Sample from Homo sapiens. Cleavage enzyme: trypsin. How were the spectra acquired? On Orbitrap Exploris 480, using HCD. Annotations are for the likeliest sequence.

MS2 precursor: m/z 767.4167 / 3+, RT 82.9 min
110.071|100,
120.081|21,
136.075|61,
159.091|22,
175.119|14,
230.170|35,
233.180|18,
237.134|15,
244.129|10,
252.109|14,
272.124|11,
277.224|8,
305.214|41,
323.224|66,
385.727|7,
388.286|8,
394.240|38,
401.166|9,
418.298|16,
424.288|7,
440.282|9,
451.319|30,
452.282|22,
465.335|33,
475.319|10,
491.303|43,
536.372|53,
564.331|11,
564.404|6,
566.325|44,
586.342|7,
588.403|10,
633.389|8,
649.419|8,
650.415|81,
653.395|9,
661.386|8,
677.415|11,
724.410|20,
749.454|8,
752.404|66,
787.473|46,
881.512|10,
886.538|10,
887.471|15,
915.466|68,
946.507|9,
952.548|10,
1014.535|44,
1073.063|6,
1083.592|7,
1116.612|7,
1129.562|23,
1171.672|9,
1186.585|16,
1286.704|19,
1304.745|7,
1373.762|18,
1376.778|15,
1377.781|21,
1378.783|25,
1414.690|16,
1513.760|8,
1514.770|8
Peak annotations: none
Sequence: not identified